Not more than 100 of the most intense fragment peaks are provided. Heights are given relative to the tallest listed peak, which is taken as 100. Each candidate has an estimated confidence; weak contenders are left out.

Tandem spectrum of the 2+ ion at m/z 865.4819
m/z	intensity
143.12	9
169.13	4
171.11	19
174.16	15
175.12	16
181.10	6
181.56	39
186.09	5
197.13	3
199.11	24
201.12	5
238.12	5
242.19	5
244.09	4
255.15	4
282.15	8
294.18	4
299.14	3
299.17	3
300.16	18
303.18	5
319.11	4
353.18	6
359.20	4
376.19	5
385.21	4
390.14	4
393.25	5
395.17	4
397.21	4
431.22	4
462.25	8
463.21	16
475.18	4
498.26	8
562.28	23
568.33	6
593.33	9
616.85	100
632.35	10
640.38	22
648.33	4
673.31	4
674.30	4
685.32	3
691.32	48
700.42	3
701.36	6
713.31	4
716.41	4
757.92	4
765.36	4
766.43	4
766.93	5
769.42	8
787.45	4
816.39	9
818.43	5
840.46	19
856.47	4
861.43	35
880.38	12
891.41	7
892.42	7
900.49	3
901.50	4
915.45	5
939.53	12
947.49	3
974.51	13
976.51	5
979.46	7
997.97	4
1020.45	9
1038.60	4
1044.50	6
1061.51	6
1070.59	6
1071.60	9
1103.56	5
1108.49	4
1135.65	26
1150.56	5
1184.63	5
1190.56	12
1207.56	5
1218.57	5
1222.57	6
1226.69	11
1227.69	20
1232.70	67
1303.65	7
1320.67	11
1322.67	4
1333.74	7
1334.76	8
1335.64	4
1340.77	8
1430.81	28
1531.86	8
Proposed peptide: TPTPTPPVVAEPAISPR
Estimated probability: 99%
Next best: -
Chemical formula: C78H128N20O24
Calculated monoisotopic mass: 1728.9410 Da
Precursor mass error: +4.7 ppm
Intensity explained: 46%
Bonds covered: 12 of 16
Precursor neutral mass: 1728.949 Da
Fragment annotation: 169.13 is PV-CO internal | 171.11 is a2 | 175.12 is y1 | 181.10 is b2-H2O | 197.13 is PV internal | 199.11 is b2 | 201.12 is IS internal | 255.15 is y2-NH3 | 282.15 is b3-H2O | 294.18 is PPV internal | 300.16 is b3 | 359.20 is y3 | 393.25 is PPVV internal | 397.21 is b4 | 498.26 is b5 | 568.33 is y11(2+) | 593.33 is PPVVAE internal | 616.85 is y12(2+) | 640.38 is y6 | 766.43 is y15(2+) | 766.93 is y15(2+) isotope | 769.42 is y7 | 840.46 is y8 | 856.47 is p-H2O(2+) | 939.53 is y9 | 1038.60 is y10 | 1135.65 is y11 | 1232.70 is y12 | 1333.74 is y13 | 1334.76 is y13 isotope | 1430.81 is y14 | 1531.86 is y15

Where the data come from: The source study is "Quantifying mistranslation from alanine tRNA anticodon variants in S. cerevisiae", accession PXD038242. The specimen is from Saccharomyces cerevisiae. Conditions of this sample: material: cells; medium: medium lacking leucine and uracil. The proteins underwent trypsin digestion. Acquired on Orbitrap Eclipse with HCD.